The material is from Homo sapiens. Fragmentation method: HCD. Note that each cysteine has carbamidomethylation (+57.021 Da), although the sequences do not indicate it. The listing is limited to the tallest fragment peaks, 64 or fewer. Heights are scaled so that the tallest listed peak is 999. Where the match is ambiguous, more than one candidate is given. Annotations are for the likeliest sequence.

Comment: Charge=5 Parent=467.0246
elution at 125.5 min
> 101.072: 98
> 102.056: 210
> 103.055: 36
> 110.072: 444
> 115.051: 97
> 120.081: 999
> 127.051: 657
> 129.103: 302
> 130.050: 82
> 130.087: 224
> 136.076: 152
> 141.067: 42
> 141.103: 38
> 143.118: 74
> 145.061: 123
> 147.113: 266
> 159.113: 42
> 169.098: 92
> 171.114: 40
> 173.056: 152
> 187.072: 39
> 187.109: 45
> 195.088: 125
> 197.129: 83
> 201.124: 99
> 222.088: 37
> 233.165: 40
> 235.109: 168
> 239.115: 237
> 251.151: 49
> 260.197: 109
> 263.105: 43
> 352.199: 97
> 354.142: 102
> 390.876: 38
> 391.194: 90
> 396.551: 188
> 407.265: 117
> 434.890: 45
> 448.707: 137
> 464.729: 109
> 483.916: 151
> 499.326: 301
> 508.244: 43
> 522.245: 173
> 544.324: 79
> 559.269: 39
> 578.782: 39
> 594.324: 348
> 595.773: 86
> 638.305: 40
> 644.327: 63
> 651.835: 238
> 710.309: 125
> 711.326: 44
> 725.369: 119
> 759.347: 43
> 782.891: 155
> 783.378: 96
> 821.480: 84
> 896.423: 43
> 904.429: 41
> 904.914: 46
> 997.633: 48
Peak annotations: 101.072 [imm(Q)], 102.056 [imm(E)], 110.072 [imm(H)], 115.051 [int GG], 120.081 [imm(F)], 129.103 [y1-H2O], 130.087 [y1-NH3], 143.118 [int LG-CO], 145.061 [a2], 147.113 [y1], 171.114 [int LG], 173.056 [b2], 187.072 [int GE], 235.109 [int DF-CO], 239.115 [int TH], 251.151 [int HL], 260.197 [y2], 263.105 [int DF], 352.199 [int THL], 354.142 [int DTH], 396.551 [y9+++], 407.265 [y3], 434.890 [y10+++], 483.916 [y11+++], 544.324 [y4], 594.324 [y9++], 651.835 [y10++], 725.369 [y11++], 904.429 [y15++]
Peptide candidates:
1. GDTHLGGEDFDQRVMEHFIK, secure, 99%
Chemical formula: C101H151N29O33S
Calculated mass: 2330.0750 Da
Error: +5.0 ppm
Matched intensity: 60%
Cleavages seen: 9 of 19
From protein: Endoplasmic reticulum chaperone BiP (HSPA5, P11021)
Position in protein: 249-268
Protein's organism: Homo sapiens
Order not shown by the fragments: G1-D2, T3-L5, G6-D9, Q12-E16